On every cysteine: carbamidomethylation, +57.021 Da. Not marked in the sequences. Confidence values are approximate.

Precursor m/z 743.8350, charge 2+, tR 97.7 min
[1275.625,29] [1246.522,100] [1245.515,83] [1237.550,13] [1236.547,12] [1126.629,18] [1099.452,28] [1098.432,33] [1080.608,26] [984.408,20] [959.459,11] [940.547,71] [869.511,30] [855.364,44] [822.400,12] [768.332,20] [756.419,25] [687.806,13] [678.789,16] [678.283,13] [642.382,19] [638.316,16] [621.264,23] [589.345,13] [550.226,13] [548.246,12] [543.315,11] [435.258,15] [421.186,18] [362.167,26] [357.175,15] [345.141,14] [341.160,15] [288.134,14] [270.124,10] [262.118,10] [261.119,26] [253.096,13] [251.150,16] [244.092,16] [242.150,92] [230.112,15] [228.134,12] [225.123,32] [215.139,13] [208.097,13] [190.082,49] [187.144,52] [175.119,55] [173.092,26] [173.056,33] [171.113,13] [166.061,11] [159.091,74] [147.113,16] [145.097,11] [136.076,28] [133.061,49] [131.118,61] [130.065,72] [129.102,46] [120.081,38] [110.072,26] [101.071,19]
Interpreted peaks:
- y1 +R, 175.119
- y3 +MN[+0.9840], 421.186
- y4 +E, 550.226
- y5 +A, 621.264
- y6 +F, 768.332
- y7 +S, 855.364
- y8 +E, 984.408
- y10 +FN, 1245.515
- b2 +IQ, 242.150
- y11-H2O²⁺, 678.283
- b2-NH3, 225.123
- imm(Q), 101.071
- imm(F), 120.081
- y11-H2O²⁺ iso1, 678.789
- y10 iso1, 1246.522
Best match: IQFNESFAEMN[+0.9840]R, probability 98%
Molecular formula: C64H95N17O22S
Mass error: -0.3 ppm
Intensity explained: 33%
Cleavages seen: 8 of 11
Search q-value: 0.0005
Observed mass: 1485.655 Da
Order not fixed by the main ion series: I1-Q2, F3-N4, M10-N11

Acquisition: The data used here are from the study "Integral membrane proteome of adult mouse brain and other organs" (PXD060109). The material is from Mus musculus. Recorded for this sample: genotype: wild type; material: kidney; extract: integral membrane fraction (carbonate-extracted); time: adult. Digest: trypsin.